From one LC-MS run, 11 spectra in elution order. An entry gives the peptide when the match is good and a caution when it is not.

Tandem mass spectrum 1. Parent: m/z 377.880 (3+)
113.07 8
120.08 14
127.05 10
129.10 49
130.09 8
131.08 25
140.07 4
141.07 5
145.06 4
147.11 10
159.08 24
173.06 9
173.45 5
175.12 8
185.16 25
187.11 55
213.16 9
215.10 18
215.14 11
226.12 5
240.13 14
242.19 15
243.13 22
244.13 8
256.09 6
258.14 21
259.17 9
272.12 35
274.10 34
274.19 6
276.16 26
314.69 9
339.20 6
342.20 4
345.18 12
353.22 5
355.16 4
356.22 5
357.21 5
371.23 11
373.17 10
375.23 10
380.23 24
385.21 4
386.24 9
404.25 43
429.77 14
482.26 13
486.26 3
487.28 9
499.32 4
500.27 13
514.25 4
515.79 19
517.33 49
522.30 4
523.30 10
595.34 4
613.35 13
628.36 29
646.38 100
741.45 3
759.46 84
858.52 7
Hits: {"TGDVIEIKEK": "99%"}
Explained intensity: 85%
Bond coverage: 9 of 9
From protein: Small ribosomal subunit protein uS4 (rpsD, C0CVG0)
Stretches of unproven order: none
Marked peaks: 646.38 = y5 | 759.46 = y6 | 187.11 = int. DV-CO | 517.33 = y4 | 129.10 = y1-H2O | 404.25 = y3 | 272.12 = int. GDV | 274.10 = b3 | 628.36 = y5-H2O | 276.16 = y2 | 131.08 = a2 | 185.16 = int. VI-CO | 380.23 = y6^2 | 159.08 = b2 | 243.13 = int. IE | 258.14 = y2-H2O | 515.79 = y9^2 | 215.10 = int. DV | 242.19 = int. IK | 429.77 = y7^2 | 500.27 = int. EIKE | 345.18 = a4 | 371.23 = y6-H2O^2 | 215.14 = int. IE-CO | 373.17 = b4 | 147.11 = y1 | 259.17 = y4^2 | 386.24 = y3-H2O | 173.06 = int. GD | 213.16 = int. VI | 487.28 = y8^2 | 314.69 = y5-H2O^2 | 130.09 = y1-NH3 | 858.52 = y7 | 256.09 = b3-H2O | 356.22 = int. IEI | 141.07 = b2-H2O | 355.16 = b4-H2O | 385.21 = int. GDVI | 499.32 = y4-H2O | 342.20 = int. VIE | 145.06 = int. GD-CO | 486.26 = b5 | 741.45 = y6-H2O

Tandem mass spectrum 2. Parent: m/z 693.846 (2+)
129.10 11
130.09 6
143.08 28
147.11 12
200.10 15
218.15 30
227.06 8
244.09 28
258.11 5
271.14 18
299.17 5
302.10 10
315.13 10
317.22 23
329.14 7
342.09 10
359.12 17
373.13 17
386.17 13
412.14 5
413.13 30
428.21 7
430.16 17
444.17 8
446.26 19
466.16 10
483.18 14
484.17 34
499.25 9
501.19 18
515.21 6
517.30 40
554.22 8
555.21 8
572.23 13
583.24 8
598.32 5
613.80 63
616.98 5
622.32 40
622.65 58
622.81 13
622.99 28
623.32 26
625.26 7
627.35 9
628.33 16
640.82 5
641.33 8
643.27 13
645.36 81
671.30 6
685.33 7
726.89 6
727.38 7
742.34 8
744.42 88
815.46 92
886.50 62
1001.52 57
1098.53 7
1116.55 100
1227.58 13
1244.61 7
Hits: {"AAQDDAAVQAEVAK": "99%"}
Explained intensity: 78%
Bond coverage: 12 of 13
From protein: Phosphoglucosamine mutase (glmM, C0CU76)
Stretches of unproven order: none
Marked peaks: 1116.55 = y11 | 815.46 = y8 | 744.42 = y7 | 645.36 = y6 | 613.80 = y12-H2O^2 | 886.50 = y9 | 1001.52 = y10 | 517.30 = y5 | 484.17 = b5-NH3 | 218.15 = y2 | 143.08 = b2 | 244.09 = int. QD | 317.22 = y3 | 446.26 = y4 | 271.14 = b3 | 501.19 = b5 | 359.12 = int. QDD | 430.16 = int. AQDD | 373.13 = int. DDAA | 628.33 = y6-NH3 | 200.10 = int. AQ | 483.18 = b5-H2O | 1227.58 = y12-NH3 | 643.27 = b7 | 622.81 = y12^2 | 386.17 = b4 | 572.23 = b6 | 147.11 = y1 | 129.10 = y1-H2O | 302.10 = int. DDA | 315.13 = int. AQD | 627.35 = y6-H2O | 742.34 = b8 | 554.22 = b6-H2O | 428.21 = int. VQAE | 1244.61 = y12 | 1098.53 = y11-H2O | 685.33 = prec-NH3^2 | 625.26 = b7-H2O | 329.14 = int. QAE | 130.09 = y1-NH3 | 299.17 = int. AVQ | 258.11 = int. DAA

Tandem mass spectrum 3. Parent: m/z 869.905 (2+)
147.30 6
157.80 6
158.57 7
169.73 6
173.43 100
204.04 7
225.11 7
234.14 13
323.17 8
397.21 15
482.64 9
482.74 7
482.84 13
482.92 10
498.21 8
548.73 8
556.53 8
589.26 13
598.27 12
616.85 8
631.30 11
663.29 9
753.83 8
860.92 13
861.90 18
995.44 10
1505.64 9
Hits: {"ARDHEQEELSFYSK": "90%"}
Explained intensity: 30%
Bond coverage: 5 of 13
From protein: Glycine--tRNA ligase (glyQS, A0ABV1DBT8)
Stretches of unproven order: A1-E8, S13-K14
Marked peaks: 397.21 = y3 | 860.92 = prec-H2O^2 | 234.14 = y2 | 589.26 = b10-H2O^2 | 598.27 = b10^2 | 631.30 = y5 | 663.29 = b11-NH3^2 | 1505.64 = b12 | 498.21 = b8^2

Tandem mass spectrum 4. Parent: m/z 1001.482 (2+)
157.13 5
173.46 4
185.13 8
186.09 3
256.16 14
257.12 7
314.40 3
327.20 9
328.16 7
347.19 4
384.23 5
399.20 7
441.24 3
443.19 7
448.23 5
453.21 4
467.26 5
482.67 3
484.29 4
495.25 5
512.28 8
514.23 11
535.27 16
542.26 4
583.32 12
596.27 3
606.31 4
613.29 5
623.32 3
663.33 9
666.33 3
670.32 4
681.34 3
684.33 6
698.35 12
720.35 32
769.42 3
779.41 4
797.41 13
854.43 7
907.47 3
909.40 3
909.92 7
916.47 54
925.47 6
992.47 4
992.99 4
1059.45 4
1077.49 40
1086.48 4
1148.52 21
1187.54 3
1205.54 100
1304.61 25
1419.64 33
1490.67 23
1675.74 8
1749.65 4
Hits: {"AIAAGQADVGAC[+58.0055]PVGGASTAEK": "90%"}
From protein: Ion-translocating oxidoreductase complex subunit B (rnfB, A0ABV1DDG4)
Marked peaks: 1205.54 = y13 | 916.47 = y10 | 1077.49 = y11 | 1419.64 = y15 | 720.35 = y8 | 1304.61 = y14 | 1490.67 = y16 | 1148.52 = y12 | 535.27 = y5 | 256.16 = b3 | 797.41 = b9 | 698.35 = b8 | 583.32 = b7 | 663.33 = y7 | 327.20 = b4 | 1675.74 = y18 | 185.13 = b2 | 512.28 = b6 | 328.16 = int. AAGQ | 854.43 = b10 | 257.12 = int. AGQ | 925.47 = b11 | 495.25 = b6-NH3 | 157.13 = a2 | 448.23 = y4 | 384.23 = b5 | 1086.48 = b12 | 347.19 = y3 | 992.47 = prec-H2O^2 | 606.31 = y6 | 484.29 = a6 | 779.41 = b9-H2O | 907.47 = b11-H2O | 1187.54 = y13-H2O | 769.42 = a9 | 186.09 = int. GQ

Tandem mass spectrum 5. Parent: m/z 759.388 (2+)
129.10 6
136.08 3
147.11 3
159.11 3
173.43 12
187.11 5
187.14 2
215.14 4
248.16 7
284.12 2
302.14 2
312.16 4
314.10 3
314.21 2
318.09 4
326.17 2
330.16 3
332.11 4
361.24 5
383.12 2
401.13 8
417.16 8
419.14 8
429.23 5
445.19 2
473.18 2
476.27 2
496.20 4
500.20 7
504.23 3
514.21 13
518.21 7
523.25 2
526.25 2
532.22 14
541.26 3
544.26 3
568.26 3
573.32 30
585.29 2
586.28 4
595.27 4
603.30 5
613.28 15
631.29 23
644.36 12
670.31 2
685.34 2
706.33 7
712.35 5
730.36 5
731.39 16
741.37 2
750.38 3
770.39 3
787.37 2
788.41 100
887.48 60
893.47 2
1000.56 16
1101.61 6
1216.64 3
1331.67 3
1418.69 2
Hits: {"VSDDTLVGSAPDITK": "99%"}
Explained intensity: 80%
Bond coverage: 14 of 14
Stretches of unproven order: none
Marked peaks: 788.41 = y8 | 887.48 = y9 | 573.32 = y5 | 631.29 = b6 | 1000.56 = y10 | 731.39 = y7 | 613.28 = b6-H2O | 644.36 = y6 | 417.16 = b4 | 419.14 = int. SDDT | 248.16 = y2 | 518.21 = b5 | 500.20 = b5-H2O | 1101.61 = y11 | 129.10 = y1-H2O | 187.11 = b2 | 603.30 = a6 | 712.35 = b7-H2O | 730.36 = b7 | 361.24 = y3 | 429.23 = int. DTLV | 318.09 = int. SDD | 312.16 = int. DTL-H2O | 215.14 = int. TL | 332.11 = int. DDT | 1331.67 = y13 | 159.11 = a2 | 330.16 = int. DTL | 1216.64 = y12 | 147.11 = y1 | 750.38 = prec-H2O^2 | 314.10 = int. DDT-H2O | 445.19 = int. DDTL | 314.21 = int. TLV | 302.14 = b3 | 326.17 = int. PDI | 187.14 = int. TL-CO | 284.12 = b3-H2O | 1418.69 = y14 | 476.27 = y4

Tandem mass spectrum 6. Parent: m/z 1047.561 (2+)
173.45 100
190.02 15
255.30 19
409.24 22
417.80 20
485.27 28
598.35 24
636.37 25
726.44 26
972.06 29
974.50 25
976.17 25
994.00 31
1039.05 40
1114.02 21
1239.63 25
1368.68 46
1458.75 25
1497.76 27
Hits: {"INKELKETC[+58.0055]LLDQVYVK": "90%"}
From protein: Elongation factor Ts (tsf, A0ABV1DJ93)
Marked peaks: 1368.68 = y11 | 1039.05 = prec-NH3^2 | 485.27 = b4 | 726.44 = b6 | 1458.75 = b12 | 636.37 = y5 | 1239.63 = y10 | 974.50 = b16^2 | 598.35 = b5 | 409.24 = y3

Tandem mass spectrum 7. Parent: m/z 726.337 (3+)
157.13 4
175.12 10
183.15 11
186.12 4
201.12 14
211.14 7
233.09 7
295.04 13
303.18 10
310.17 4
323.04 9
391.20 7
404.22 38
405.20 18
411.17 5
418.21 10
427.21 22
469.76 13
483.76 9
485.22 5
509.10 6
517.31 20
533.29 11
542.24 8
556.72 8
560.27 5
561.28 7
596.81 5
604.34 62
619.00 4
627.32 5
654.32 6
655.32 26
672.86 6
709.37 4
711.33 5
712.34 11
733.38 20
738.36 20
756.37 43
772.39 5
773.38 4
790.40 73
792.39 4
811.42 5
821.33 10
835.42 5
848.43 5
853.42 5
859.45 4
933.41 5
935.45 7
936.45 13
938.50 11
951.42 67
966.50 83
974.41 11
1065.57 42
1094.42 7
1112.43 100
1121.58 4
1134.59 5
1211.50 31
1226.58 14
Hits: {"AFEHGITPIVC[+58.0055]C[+58.0055]GESLTQR": "90%"}
Marked peaks: 1112.43 = y9 | 966.50 = b9 | 790.40 = y7 | 951.42 = y8 | 604.34 = y5 | 756.37 = b7 | 1065.57 = b10 | 404.22 = y3 | 1211.50 = y10 | 655.32 = b6 | 427.21 = b8^2 | 738.36 = b7-H2O | 733.38 = y6 | 517.31 = y4 | 1226.58 = b11 | 201.12 = int. SL | 295.04 = int. C[+58.0055]C[+58.0055]-CO | 533.29 = b10^2 | 183.15 = int. PI-CO | 418.21 = b8-H2O^2 | 175.12 = y1 | 303.18 = y2 | 483.76 = b9^2 | 323.04 = int. C[+58.0055]C[+58.0055] | 542.24 = b5 | 556.72 = y9^2 | 1094.42 = y9-H2O | 211.14 = int. PI | 509.10 = int. C[+58.0055]C[+58.0055]GE | 933.41 = y8-H2O | 772.39 = y7-H2O | 627.32 = a6 | 853.42 = b8 | 485.22 = b4 | 773.38 = y7-NH3

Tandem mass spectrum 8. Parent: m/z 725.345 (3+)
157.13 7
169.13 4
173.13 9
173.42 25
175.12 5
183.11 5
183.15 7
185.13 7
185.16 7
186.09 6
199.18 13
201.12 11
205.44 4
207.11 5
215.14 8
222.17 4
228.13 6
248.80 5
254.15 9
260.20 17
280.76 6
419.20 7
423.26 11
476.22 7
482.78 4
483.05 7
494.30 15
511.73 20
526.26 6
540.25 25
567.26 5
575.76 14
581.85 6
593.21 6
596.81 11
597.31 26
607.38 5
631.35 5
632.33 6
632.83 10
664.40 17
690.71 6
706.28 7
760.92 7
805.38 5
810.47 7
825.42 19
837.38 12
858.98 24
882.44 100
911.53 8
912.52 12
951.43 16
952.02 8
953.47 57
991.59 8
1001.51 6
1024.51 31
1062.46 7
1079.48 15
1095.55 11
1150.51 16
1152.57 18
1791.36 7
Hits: {"LSAYC[+58.0055]GAINAGAAAGC[+58.0055]GIAYLK": "90%"}
Marked peaks: 882.44 = y8 | 953.47 = y9 | 1024.51 = y10 | 825.42 = y7 | 1152.57 = y12 | 664.40 = y6 | 260.20 = y2 | 1150.51 = b12 | 951.43 = b9 | 1079.48 = b11 | 494.30 = y4 | 837.38 = b8 | 423.26 = y3 | 201.12 = b2 | 1095.55 = y11 | 254.15 = b3-H2O | 173.13 = a2 | 1062.46 = b11-NH3 | 157.13 = int. AI-CO | 185.13 = int. AI | 706.28 = b7-H2O | 228.13 = int. IN | 186.09 = int. NA | 183.11 = b2-H2O | 607.38 = y5

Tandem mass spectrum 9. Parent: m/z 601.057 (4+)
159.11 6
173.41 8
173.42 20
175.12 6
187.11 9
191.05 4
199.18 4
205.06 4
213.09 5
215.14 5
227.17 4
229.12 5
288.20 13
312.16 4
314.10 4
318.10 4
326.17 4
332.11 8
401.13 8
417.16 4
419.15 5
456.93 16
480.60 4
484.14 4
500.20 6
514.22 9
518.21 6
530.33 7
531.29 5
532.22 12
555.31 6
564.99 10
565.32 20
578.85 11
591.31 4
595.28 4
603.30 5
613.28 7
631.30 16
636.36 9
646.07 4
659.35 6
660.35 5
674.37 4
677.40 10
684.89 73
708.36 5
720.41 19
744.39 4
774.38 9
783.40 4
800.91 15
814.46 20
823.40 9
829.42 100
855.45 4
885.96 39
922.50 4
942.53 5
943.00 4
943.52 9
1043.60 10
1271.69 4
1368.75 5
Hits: {"VSDDTLIGC[+58.0055]APDITKHFIELR": "90%"}
From protein: HPr kinase/phosphorylase (hprK, C0D2T9)
Marked peaks: 829.42 = y14^2 | 684.89 = y11^2 | 885.96 = y15^2 | 814.46 = y6 | 720.41 = y12^2 | 631.30 = b6 | 456.93 = y11^3 | 800.91 = y13^2 | 288.20 = y2 | 578.85 = y9^2 | 1043.60 = y8 | 677.40 = y5 | 187.11 = b2 | 636.36 = y10^2 | 332.11 = int. DDT | 530.33 = y4 | 613.28 = b6-H2O | 555.31 = int. PDITK | 500.20 = b5-H2O | 159.11 = a2 | 518.21 = b5 | 175.12 = y1 | 1368.75 = y11 | 229.12 = int. DI | 215.14 = int. TL | 603.30 = a6 | 213.09 = int. PD | 199.18 = int. LI-CO | 318.10 = int. SDD | 227.17 = int. LI | 314.10 = int. DDT-H2O | 417.16 = b4 | 480.60 = y12^3

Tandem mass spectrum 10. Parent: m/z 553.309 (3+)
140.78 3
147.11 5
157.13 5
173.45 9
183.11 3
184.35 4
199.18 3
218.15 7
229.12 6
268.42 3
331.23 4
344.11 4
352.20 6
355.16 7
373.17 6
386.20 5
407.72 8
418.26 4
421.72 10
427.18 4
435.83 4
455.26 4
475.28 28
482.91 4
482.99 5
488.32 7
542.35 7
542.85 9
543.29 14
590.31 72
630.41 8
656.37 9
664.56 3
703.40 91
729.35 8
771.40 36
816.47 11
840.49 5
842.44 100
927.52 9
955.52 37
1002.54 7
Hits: {"DTRGIIDAILDGSIAK": "99%"}
Explained intensity: 79%
Bond coverage: 11 of 15
Stretches of unproven order: D1-I5
Marked peaks: 842.44 = b8 | 703.40 = y7 | 590.31 = y6 | 955.52 = b9 | 771.40 = b7 | 475.28 = y5 | 543.29 = b5 | 816.47 = y8 | 421.72 = b8^2 | 656.37 = b6 | 927.52 = a9 | 218.15 = y2 | 1002.54 = y10 | 229.12 = int. ID | 352.20 = y7^2 | 147.11 = y1 | 386.20 = b7^2 | 418.26 = y4 | 331.23 = y3

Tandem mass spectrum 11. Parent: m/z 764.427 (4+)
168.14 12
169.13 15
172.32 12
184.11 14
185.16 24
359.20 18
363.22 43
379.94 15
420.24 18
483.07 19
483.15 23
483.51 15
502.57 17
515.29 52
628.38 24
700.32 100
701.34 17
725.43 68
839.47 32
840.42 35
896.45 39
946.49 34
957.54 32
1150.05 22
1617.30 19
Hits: {"VLPVEDMPFLPNGRPLDIVLNPLGVPSR": "60%", "something unlisted": "40%"}
Marked peaks: 725.43 = y7 | 515.29 = y5 | 363.22 = y7^2 | 957.54 = y18^2 | 839.47 = y8 | 628.38 = y6 | 185.16 = a2 | 420.24 = y8^2 | 359.20 = y3

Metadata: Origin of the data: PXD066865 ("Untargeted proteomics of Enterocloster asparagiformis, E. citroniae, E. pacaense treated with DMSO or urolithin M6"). Conditions of this sample: material: cell lysate; treatment: vehicle (DMSO); time: 4 h. Proteolytic enzyme: trypsin. Data were collected on Orbitrap Fusion.